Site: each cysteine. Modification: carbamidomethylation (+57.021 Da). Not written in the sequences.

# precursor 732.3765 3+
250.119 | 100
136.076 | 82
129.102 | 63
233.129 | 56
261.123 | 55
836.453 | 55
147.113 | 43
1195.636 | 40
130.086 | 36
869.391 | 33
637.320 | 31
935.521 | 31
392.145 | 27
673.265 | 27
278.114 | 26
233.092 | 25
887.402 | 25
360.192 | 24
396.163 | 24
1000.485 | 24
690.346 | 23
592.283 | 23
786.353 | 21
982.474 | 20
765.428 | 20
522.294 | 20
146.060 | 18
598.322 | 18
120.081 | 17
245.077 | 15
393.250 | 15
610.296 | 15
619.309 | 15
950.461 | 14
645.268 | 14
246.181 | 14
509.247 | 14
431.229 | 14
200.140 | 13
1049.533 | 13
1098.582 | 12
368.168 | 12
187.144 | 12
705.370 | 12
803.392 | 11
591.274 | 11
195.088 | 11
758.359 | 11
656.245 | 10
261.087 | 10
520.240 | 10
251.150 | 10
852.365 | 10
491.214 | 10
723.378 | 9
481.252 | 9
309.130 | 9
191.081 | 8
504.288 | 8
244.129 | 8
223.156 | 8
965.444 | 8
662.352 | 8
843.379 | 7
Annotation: 147.113 y1 +K; 246.181 y2 +V; 393.250 y3 +F; 522.294 y4 +E; 637.320 y5 +D; 836.453 y7 +AK; 935.521 y8 +V; 1098.582 y9 +Y; 1195.636 y10 +P; 598.322 y10^2; 278.114 b2 +NY; 673.265 b6; 786.353 b7 +I; 887.402 b8 +T; 1000.485 b9 +I; 129.102 y1-H2O; 130.086 y1-NH3; 619.309 y5-H2O; 261.087 b2-NH3; 656.245 b6-NH3; 869.391 b8-H2O; 982.474 b9-H2O; 250.119 a2; 758.359 a7; 195.088 int GH; 200.140 int AK; 223.156 int HI-CO; 233.129 int PY-CO; 244.129 int KD; 245.077 int DE; 251.150 int HI; 261.123 int PY; 309.130 int NGH; 360.192 int PYV; 392.145 int DEF; 396.163 int SNGH; 431.229 int PYVA; 491.214 int DEFV; 520.240 int KDEF; 120.081 imm. F; 136.076 imm. Y
Ranking:
  NYSNGHITIPYVAKDEFVK (near certain, 99%)
Mods: none
Theoretical neutral mass: 2194.1059 Da
Precursor error: +0.8 ppm
Intensity explained: 78%
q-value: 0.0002
Organism: Treponema denticola
Neutral mass: 2194.108 Da
Residues whose order the peaks leave open: N1-Y2, S3-H6, A13-K14

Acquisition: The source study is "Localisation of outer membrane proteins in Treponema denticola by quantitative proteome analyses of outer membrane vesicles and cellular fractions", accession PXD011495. Taxonomy: Treponema denticola ATCC 35405. Recorded for this sample: strain: ATCC 35405. Digested with trypsin. Mass spectrometer: Q Exactive.